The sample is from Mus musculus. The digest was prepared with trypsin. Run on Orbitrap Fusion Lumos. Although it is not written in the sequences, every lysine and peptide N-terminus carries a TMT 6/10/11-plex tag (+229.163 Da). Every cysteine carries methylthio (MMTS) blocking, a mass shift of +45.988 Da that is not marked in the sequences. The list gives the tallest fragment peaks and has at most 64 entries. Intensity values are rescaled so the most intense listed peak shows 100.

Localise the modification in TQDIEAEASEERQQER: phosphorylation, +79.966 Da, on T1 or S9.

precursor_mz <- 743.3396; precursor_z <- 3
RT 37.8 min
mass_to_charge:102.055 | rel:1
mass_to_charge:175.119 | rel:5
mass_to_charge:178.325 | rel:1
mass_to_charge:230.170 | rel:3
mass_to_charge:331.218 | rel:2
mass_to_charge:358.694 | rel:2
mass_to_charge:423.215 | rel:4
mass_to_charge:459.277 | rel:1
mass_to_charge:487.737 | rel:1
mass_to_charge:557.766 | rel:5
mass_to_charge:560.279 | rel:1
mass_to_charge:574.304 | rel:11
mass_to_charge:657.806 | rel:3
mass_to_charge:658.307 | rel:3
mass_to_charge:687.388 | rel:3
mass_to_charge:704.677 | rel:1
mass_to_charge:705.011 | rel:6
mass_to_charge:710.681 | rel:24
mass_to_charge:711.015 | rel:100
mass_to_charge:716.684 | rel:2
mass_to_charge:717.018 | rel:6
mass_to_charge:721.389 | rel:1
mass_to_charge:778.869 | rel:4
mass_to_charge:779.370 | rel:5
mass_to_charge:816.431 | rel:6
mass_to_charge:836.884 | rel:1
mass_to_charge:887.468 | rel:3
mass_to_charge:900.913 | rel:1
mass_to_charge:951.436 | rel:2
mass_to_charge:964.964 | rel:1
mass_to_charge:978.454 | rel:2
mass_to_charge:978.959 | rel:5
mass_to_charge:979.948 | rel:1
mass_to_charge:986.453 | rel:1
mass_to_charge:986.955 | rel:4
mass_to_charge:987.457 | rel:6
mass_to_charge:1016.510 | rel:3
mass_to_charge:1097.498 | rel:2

The answer is S9, corresponding to TQDIEAEAS[+79.9663]EERQQER. Evidence: b(3)+ at 574.304, b(5)+ at 816.431 and b(7)+ at 1016.510. Fits S9. Does not fit T1.

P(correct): 99%
Matched peaks: 175.119 [y(1)+], 560.279 [y(4)+], 358.694 [y(5)++], 423.215 [y(6)++], 487.737 [y(7)++], 331.218 [b(1)+], 459.277 [b(2)+], 574.304 [b(3)+], 687.388 [b(4)+], 816.431 [b(5)+], 887.468 [b(6)+], 1016.510 [b(7)+], 557.766 [y(9)-H3PO4++], 657.806 [y(11)-H3PO4++], 778.869 [y(13)-H3PO4++], 978.454 [b(15)-H3PO4++], 710.681 [parent-H3PO4+++], 102.055 [E immonium], 230.170 [cleaved tag], 658.307 [y(11)-H3PO4++ M+1], 779.370 [y(13)-H3PO4++ M+1], 978.959 [b(15)-H3PO4++ M+1]